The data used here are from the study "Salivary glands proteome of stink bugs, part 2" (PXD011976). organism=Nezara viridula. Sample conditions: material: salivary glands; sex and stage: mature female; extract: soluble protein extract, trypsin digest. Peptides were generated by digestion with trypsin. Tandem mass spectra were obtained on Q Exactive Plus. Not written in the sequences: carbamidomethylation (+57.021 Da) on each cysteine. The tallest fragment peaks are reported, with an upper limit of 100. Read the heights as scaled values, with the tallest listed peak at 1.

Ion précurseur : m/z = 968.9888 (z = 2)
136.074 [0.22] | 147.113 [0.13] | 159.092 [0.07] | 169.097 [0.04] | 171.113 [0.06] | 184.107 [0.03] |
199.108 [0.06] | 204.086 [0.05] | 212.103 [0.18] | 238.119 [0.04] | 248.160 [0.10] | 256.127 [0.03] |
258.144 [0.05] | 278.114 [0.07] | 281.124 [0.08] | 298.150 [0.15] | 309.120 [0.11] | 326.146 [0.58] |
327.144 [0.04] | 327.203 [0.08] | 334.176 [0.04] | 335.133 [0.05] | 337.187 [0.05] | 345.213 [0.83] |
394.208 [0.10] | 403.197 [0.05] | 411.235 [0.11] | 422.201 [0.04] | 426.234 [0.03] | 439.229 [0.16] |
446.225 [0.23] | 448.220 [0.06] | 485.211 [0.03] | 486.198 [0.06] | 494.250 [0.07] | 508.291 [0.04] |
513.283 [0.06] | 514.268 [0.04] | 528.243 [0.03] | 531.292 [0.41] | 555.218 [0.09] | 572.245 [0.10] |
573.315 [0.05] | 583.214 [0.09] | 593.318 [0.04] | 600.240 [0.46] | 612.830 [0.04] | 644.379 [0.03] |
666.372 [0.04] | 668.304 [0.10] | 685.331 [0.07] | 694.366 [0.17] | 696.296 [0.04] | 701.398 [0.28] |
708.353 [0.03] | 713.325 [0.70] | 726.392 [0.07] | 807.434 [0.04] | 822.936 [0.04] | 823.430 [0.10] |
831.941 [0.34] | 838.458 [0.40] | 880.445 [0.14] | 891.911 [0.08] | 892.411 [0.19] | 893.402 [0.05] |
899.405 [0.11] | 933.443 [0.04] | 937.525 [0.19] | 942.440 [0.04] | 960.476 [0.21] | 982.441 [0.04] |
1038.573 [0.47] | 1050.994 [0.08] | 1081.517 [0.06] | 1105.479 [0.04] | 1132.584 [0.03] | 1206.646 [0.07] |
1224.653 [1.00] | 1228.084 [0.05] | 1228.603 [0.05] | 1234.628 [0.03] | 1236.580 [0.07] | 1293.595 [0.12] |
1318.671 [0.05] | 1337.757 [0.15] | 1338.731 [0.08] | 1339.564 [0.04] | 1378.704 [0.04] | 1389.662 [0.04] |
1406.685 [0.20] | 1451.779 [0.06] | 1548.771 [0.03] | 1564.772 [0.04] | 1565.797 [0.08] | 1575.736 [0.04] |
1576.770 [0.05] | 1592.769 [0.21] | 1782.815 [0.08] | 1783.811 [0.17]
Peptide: [-17.0265]-QYPNNIWTVHGIWPTK
Estimated probability: 99%
Modified residues: cyclisation to pyroglutamate on the N-terminus | Formula: C93H129N23O23 | Mass error: -0.1 ppm | Source protein: Uncharacterized protein (NEZAVI_LOCUS14726, A0A9P0MYA5)
Peak labels: y1 at 147.11 | y2 at 248.16 | y3 at 345.21 | y4 at 531.29 | y5 at 644.38 | y6 at 701.40 | y7 at 838.46 | y8 at 937.53 | y9 at 1038.57 | y10 at 1224.65 | y10 2+ at 612.83 | y12 at 1451.78 | y12 2+ at 726.39 | y14 2+ at 831.94 | b4 at 486.20 | b5 at 600.24 | b6 at 713.33 | b7 at 899.41 | b10 at 1236.58 | b11 at 1293.60 | b12 at 1406.69 | b13 at 1592.77 | y3-H2O at 327.20 | y4-H2O at 513.28 | y4-NH3 at 514.27 | y10-H2O at 1206.65 | y14-H2O 2+ at 822.94 | y14-NH3 2+ at 823.43 | b5-NH3 at 583.21 | b6-NH3 at 696.30 | b8-H2O at 982.44 | b9-H2O at 1081.52 | b12-NH3 at 1389.66 | b13-NH3 at 1575.74 | a5 at 572.25 | a6 at 685.33 | a13 at 1564.77 | prec-NH3 2+ at 960.48 | internal PN-CO at 184.11 | internal PT at 199.11 | internal PN at 212.10 | internal PNN at 326.15 | internal PNNI at 439.23 | internal HGIW at 494.25 | immonium Y at 136.07 | immonium W at 159.09
Probably mixed in: IGYNPASVAFVPISGWHGDNMLEPSDK (3+), giving b2 at 171.11 | b3 at 334.18 | y4 at 446.23 | b4 at 448.22 | y10 at 1105.48 | y16 at 1782.82